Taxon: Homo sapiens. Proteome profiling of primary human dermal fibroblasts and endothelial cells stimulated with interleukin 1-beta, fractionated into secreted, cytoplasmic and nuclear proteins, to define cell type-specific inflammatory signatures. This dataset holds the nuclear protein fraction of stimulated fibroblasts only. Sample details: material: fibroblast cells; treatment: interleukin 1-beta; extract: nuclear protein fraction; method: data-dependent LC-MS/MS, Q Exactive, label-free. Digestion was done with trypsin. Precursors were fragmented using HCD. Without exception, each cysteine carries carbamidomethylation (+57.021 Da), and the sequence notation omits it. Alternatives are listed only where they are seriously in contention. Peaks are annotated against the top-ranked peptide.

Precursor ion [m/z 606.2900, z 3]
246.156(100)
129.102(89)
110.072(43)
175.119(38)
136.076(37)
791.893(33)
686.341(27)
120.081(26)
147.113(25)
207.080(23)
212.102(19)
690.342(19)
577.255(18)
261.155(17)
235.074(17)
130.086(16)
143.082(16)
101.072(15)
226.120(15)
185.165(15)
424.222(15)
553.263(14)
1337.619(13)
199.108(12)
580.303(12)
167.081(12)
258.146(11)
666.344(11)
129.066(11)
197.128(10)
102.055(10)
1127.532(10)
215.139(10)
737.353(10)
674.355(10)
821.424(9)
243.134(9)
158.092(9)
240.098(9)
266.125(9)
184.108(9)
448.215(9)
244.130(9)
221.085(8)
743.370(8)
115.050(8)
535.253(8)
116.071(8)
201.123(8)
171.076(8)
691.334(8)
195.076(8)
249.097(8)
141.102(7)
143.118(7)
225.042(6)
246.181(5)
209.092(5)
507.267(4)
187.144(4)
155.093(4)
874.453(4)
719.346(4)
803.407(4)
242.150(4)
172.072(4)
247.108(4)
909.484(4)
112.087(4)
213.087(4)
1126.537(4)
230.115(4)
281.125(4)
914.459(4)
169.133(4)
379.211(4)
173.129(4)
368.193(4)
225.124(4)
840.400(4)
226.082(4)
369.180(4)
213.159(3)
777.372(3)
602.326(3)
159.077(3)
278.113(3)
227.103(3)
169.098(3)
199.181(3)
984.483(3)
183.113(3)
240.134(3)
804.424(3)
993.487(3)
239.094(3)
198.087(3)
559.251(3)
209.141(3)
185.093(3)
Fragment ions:
* 175.119 = y(1)
* 246.156 = y(2)
* 448.215 = y(4)
* 577.255 = y(5)
* 690.342 = y(6)
* 874.453 = y(8)
* 580.303 = y(10)^2
* 686.341 = y(12)^2
* 743.370 = y(13)^2
* 791.893 = y(14)^2
* 235.074 = b(2)
* 1127.532 = b(10)
* 158.092 = y(1)-NH3
* 559.251 = y(5)-H2O
* 171.076 = b(2)-CH4SO
* 207.080 = a(2)
* 102.055 = imm. E
* 112.087 = imm. R-NH3
First choice: M[Oxidation]SPNPDREAILESDAR - 0.99
PTMs: oxidation on M1
Theoretical neutral mass: 1815.8421 Da
Precursor mass error: +3.3 ppm
Intensity explained: 32%
Protein: Tetratricopeptide repeat protein 21B (TTC21B, Q7Z4L5)
Location: 83-98
Organism: Homo sapiens
Measured neutral mass: 1815.848 Da
Residues the ladder does not order: M1-S2, P5-D6, R7-E8, A9-I10, S13-D14